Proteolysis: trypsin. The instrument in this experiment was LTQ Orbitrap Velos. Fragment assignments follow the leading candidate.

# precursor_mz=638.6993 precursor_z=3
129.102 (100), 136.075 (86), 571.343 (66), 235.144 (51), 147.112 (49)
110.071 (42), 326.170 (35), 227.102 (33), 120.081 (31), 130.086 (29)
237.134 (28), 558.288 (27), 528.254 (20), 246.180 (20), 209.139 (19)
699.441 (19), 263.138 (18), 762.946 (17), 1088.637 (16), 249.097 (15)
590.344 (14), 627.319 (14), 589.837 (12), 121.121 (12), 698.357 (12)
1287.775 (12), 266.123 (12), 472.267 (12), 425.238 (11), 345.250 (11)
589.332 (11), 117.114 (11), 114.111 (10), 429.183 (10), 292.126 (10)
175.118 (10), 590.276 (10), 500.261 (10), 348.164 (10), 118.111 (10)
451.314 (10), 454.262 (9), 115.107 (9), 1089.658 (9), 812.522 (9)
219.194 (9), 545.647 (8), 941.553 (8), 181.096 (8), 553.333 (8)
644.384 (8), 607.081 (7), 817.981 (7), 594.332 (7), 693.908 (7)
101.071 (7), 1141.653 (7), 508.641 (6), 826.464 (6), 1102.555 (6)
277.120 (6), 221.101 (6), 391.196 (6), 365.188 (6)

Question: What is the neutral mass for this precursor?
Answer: It comes to 1913.076 Da, via (m/z − 1.00728) × 3.

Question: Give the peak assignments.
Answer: 147.112 y1 | 246.180 y2 | 345.250 y3 | 571.343 y5 | 699.441 y6 | 812.522 y7 | 941.553 y8 | 1088.637 y9 | 1287.775 y11 | 644.384 y11++ | 693.908 y12++ | 263.138 b2 | 391.196 b3 | 528.254 b4 | 627.319 b5 | 698.357 b6 | 826.464 b7 | 1102.555 b9 | 129.102 y1-H2O | 130.086 y1-NH3 | 553.333 y5-H2O | 817.981 y14-NH3++ | 235.144 a2 | 500.261 a4 | 209.139 HV-CO internal | 227.102 PE internal | 237.134 HV internal | 266.123 QH internal | 292.126 YQ internal | 326.170 PEV internal | 425.238 PEVV internal | 429.183 YQH internal | 454.262 KPEV internal | 101.071 Q immonium | 110.071 H immonium | 120.081 F immonium | 136.075 Y immonium

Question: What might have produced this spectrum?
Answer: VYQHVAKFEIKPEVVK
Confidence: 99%

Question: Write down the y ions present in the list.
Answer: y1, y2, y3, y5, y6, y7, y8, y9, y11 and y12.

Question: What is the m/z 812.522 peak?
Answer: m/z 812.522 is assigned as y7, that is, the last 7 residues (IKPEVVK), charge 1+.